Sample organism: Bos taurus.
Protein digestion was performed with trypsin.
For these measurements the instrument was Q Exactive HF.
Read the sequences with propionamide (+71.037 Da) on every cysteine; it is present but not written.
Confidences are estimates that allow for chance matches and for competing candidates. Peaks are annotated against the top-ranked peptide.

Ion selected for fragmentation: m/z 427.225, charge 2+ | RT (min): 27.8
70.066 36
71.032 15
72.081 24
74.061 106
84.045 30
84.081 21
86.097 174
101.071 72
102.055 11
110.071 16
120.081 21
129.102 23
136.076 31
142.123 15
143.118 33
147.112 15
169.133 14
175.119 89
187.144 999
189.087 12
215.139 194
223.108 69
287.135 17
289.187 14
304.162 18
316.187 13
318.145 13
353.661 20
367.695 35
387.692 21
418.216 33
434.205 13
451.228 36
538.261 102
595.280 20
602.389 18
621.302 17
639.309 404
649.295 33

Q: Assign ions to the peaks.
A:
m/z 175.119: y1
m/z 304.162: y2
m/z 451.228: y3
m/z 538.261: y4
m/z 639.309: y5
m/z 215.139: b2
m/z 316.187: b3
m/z 287.135: y2-17
m/z 434.205: y3-17
m/z 621.302: y5-18
m/z 367.695: y6-18(2+)
m/z 74.061: a1
m/z 187.144: a2
m/z 418.216: prec-18(2+)
m/z 189.087: internal TS
m/z 84.045: immonium E-18
m/z 86.097: immonium L/I
m/z 102.055: immonium E
m/z 120.081: immonium F

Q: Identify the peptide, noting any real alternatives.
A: TLTSFER (0.99)

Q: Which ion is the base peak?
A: The peak at m/z 187.144 belongs to a2, i.e. the first 2 residues (TL), charge 1+, minus CO.

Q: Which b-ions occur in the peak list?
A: b2 and b3.

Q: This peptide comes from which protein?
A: Trifunctional enzyme subunit alpha, mitochondrial (O62828), residues 426 to 432 (not unique: other genes encoding it, 3).

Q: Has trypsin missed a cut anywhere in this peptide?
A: None were missed.